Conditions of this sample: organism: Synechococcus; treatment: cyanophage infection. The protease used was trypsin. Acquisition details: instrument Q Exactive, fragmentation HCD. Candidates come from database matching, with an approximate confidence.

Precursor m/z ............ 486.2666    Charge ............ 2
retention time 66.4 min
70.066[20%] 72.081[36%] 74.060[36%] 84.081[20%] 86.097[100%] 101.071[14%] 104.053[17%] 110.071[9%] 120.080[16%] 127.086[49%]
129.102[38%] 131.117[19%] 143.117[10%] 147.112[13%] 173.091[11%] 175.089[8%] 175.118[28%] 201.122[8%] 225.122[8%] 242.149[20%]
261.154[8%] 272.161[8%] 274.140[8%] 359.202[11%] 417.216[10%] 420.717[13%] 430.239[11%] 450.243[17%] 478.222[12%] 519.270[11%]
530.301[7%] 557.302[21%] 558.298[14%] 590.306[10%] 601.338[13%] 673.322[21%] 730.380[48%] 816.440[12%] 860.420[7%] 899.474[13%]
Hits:
- LQEAINQR: 0.99
PTMs: none; Elemental formula: C40H70N14O14; Precursor mass error: -1.0 ppm
Explained peaks: y1 175.12 | y3 417.22 | y4 530.30 | y5 601.34 | y6 730.38 | b2 242.15 | y7-18^2 420.72 | b2-17 225.12 | imm. L/I 86.10 | imm. Q 101.07